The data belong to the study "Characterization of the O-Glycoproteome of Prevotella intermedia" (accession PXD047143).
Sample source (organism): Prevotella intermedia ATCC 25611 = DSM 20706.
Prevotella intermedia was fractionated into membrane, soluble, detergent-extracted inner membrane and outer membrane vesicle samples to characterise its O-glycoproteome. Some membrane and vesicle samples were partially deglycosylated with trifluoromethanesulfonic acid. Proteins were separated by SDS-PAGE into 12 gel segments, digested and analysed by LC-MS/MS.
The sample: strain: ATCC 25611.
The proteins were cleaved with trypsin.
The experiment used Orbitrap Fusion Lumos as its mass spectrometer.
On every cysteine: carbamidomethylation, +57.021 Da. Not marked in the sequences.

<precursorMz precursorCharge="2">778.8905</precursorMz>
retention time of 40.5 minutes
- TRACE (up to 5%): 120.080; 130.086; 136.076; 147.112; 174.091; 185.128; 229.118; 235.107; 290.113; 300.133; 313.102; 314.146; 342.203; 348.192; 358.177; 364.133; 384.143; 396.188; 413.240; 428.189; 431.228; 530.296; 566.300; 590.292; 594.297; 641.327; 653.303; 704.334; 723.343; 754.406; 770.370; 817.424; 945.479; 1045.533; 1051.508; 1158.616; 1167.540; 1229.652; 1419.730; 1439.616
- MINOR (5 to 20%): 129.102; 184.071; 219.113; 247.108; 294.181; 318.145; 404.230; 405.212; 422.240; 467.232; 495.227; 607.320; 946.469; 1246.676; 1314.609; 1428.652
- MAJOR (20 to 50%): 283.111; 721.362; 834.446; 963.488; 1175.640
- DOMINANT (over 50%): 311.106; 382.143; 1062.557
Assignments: 147.11 = y1+ | 294.18 = y2+ | 422.24 = y3+ | 607.32 = y5+ | 721.36 = y6+ | 834.45 = y7+ | 963.49 = y8+ | 1062.56 = y9+ | 1175.64 = y10+ | 1246.68 = y11+ | 311.11 = b2+ | 382.14 = b3+ | 495.23 = b4+ | 594.30 = b5+ | 723.34 = b6+ | 129.10 = y1-H2O+ | 130.09 = y1-NH3+ | 404.23 = y3-H2O+ | 405.21 = y3-NH3+ | 590.29 = y5-NH3+ | 704.33 = y6-NH3+ | 817.42 = y7-NH3+ | 945.48 = y8-H2O+ | 946.47 = y8-NH3+ | 1045.53 = y9-NH3+ | 1158.62 = y10-NH3+ | 1229.65 = y11-NH3+ | 247.11 = b2-CH4SO+ | 318.15 = b3-CH4SO+ | 364.13 = b3-H2O+ | 431.23 = b4-CH4SO+ | 530.30 = b5-CH4SO+ | 283.11 = a2+ | 467.23 = a4+ | 566.30 = a5+ | 185.13 = internal AI | 229.12 = internal VE | 235.11 = internal YA | 300.13 = internal NGQ | 314.15 = internal GQQ | 342.20 = internal IVE | 348.19 = internal YAI | 413.24 = internal AIVE | 428.19 = internal NGQQ | 120.08 = imm F | 136.08 = imm Y
Proposed peptides: {"M(ox)YAIVEINGQQFK": "99%"}
Mods: oxidation on M1; Molecular formula: C70H109N17O21S; Theoretical neutral mass: 1555.7705 Da; Explained intensity: 90%; From protein: Large ribosomal subunit protein bL21 (rplU, A0A0T7ANU1); Residues: 15-27; Neutral mass: 1555.766 Da; Order taken from the database: M1-Y2, G9-Q10